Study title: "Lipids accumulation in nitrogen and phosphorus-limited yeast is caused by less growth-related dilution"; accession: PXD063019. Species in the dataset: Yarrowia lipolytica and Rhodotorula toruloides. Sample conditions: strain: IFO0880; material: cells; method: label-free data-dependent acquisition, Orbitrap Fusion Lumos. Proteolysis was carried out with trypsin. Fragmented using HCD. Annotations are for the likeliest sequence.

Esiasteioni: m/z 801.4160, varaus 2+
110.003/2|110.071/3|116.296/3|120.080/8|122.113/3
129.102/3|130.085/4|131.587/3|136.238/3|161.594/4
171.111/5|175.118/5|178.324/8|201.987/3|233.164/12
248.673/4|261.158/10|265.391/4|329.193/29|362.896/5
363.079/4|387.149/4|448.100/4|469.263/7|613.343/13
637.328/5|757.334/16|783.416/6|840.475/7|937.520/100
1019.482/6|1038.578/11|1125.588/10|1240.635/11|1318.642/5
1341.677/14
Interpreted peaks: 175.118 -> y1; 329.193 -> y3; 613.343 -> y6; 840.475 -> y9; 937.520 -> y10; 469.263 -> y10++; 1038.578 -> y11; 1125.588 -> y12; 1240.635 -> y13; 1341.677 -> y14; 261.158 -> b2; 233.164 -> a2; 171.111 -> internal GL; 120.080 -> Imm-F
Peptide: LFTDSTPGGLGNIPGR - 0.99
Formula: C70H112N20O23 | Error: -2.2 ppm | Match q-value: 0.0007 | Observed mass: 1600.817 Da | Stretches of unproven order: L1-F2, G8-L10, G11-I13, P14-G15